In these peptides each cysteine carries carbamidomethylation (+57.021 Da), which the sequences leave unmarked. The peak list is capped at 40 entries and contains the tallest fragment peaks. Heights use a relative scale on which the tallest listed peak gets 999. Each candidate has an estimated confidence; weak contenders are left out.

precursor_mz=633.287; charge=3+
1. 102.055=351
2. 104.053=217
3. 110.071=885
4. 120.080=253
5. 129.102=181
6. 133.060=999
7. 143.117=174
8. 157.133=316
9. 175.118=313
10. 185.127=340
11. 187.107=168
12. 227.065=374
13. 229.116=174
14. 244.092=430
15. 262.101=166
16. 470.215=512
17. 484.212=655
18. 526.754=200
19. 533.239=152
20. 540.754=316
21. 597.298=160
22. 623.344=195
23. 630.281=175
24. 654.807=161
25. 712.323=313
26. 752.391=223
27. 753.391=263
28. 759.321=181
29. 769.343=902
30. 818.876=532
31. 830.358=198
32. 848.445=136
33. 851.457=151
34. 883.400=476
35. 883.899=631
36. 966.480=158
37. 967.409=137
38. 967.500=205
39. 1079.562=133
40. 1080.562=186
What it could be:
1. RKDDDEAHLIDDNVEN [99%]
Modifications: none
Theoretical neutral mass: 1896.8450 Da
Matched intensity: 62%
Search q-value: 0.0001
Order not fixed by the main ion series: R1-D5
Peak assignments:
133.060: y(1)
769.343: b(13)^2
110.071: imm. H
484.212: b(8)^2
883.899: b(15)^2+i
818.876: b(14)^2
883.400: b(15)^2
244.092: y(2)-H2O
102.055: imm. E
540.754: b(9)^2
712.323: b(12)^2
830.358: b(7)
759.321: b(6)
630.281: b(5)
229.116: int(ID)
262.101: y(2)
654.807: b(11)^2
597.298: b(10)^2
967.409: b(8)
Likely also present: LALDVEIATYR (2+), giving y(1) 175.118, b(2) 185.127, y(5) 623.344, y(6) 752.391, y(7) 851.457, y(8) 966.480, y(9) 1079.562

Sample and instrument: The sample under study is from Brugia malayi. Sample conditions: material: whole worms; time: adult male; treatment: PNGase F deglycosylation in 18O water; extract: total tryptic peptides (no enrichment). Peptides were generated by digestion with trypsin. Instrument | Q Exactive.